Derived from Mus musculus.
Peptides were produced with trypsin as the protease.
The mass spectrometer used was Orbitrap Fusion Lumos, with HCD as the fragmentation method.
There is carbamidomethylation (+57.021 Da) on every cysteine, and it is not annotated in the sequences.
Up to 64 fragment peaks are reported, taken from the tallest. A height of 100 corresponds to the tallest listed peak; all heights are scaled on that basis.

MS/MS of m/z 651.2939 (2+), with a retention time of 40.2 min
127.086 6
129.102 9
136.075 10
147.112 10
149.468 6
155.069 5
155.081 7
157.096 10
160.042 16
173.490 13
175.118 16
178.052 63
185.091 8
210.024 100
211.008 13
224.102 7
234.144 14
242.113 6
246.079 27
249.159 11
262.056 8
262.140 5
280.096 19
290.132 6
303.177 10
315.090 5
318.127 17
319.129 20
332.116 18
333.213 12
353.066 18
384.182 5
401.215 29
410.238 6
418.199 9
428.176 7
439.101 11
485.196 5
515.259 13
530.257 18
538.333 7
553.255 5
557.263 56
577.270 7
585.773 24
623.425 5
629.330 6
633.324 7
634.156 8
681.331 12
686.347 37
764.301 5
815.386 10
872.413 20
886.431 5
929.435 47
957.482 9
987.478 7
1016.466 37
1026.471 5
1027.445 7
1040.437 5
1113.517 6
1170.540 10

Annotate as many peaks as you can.
- 175.118: y1
- 401.215: y3
- 530.257: y4
- 629.330: y5
- 686.347: y6
- 815.386: y7
- 872.413: y8
- 929.435: y9
- 1016.466: y10
- 1113.517: y11
- 557.263: y11 2+
- 1170.540: y12
- 585.773: y12 2+
- 224.102: internal-GPS-H2O
- 242.113: internal-GPS
- 428.176: internal-PSGGE
- 485.196: internal-PSGGEG

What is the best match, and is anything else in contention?
MGPSGGEGVEPER
Match confidence: confident
Other possibilities: none

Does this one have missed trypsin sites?
It has none.

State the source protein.
LIM and SH3 domain protein 1 (Lasp1, Q61792), residues 131 to 143.

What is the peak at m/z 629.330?
m/z: 629.330 | Ion: y5 | Description: the last 5 residues (VEPER), charge 1+